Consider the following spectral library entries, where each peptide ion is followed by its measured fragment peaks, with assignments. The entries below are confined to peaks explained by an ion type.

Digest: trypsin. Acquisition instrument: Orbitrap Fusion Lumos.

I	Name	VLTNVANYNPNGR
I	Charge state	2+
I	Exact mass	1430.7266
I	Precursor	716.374
n	mz	INTENSITY	label
1	136.076	8	immonium Y
2	175.119	15	y1
3	185.165	35	a2
4	186.123	6	int NV-CO
5	213.160	25	b2
6	214.119	7	int NV
7	215.140	6	int LT
8	216.098	24	int TN
9	232.140	9	y2
10	278.115	4	int NY
11	296.197	6	b3-H2O
12	314.208	6	b3
13	315.167	15	int TNV
14	349.152	4	int ANY
15	410.240	7	b4-H2O
16	426.211	9	y4-NH3
17	428.252	5	b4
18	443.238	24	y4
19	527.319	6	b5
20	540.257	5	y5-NH3
21	557.282	19	y5
22	720.346	26	y6
23	834.389	40	y7
24	888.402	9	y8-NH3
25	905.425	100	y8
26	1004.494	20	y9
27	1118.533	24	y10
28	1202.557	6	y11-NH3
29	1219.585	32	y11
$$$$
Reliability: 0.99